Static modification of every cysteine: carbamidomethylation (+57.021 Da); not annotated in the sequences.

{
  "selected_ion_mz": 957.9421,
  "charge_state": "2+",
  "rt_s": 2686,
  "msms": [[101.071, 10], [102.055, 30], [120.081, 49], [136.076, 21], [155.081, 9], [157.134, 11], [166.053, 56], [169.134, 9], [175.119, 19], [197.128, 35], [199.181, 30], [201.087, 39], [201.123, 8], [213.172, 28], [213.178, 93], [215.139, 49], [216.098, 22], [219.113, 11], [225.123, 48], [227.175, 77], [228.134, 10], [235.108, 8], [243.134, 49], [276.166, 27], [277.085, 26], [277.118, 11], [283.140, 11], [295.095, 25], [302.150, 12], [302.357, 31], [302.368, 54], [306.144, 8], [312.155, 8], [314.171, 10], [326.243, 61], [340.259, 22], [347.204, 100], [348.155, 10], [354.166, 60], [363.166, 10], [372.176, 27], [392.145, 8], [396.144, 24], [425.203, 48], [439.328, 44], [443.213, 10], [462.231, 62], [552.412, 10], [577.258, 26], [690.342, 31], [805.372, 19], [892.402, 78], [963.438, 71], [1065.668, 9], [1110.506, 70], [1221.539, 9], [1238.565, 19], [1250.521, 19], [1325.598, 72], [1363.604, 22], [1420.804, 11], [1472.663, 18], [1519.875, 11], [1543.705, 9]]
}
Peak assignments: 101.071 immonium Q, 102.055 a1, 120.081 immonium F, 175.119 y1, 201.087 internal-EA, 215.139 a2, 216.098 internal-SQ, 219.113 internal-AF, 225.123 b2-H2O, 235.108 internal-FS, 243.134 b2, 276.166 y2, 306.144 internal-AFS, 314.171 internal-LEA, 347.204 y3, 348.155 internal-EAF, 354.166 b3-H2O, 363.166 internal-FSQ, 372.176 b3, 425.203 b4-H2O, 443.213 b4, 462.231 y4, 577.258 y5, 690.342 y6, 805.372 b7, 892.402 y8, 963.438 y9, 1110.506 b10, 1221.539 y11-NH3, 1238.565 y11, 1325.598 y12, 1472.663 y13, 1543.705 y14
Candidates, best first:
1. ELEAFSQFASDLDDATR (near certain)
Modified residues: none | Formula: C82H123N21O32 | Monoisotopic mass: 1913.8643 Da | Precursor error: +2.8 ppm | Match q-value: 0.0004 | Protein match: ATP synthase subunit alpha 2 (atpA2, Q5ZR99) | Location: 406-422 | Neutral mass: 1913.870 Da | Order not fixed by the main ion series: E1-L2

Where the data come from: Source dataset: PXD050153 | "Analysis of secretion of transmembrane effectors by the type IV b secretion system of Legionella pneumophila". The sample was prepared from Legionella pneumophila. Digestion was done with trypsin. Acquisition: HCD on Q Exactive.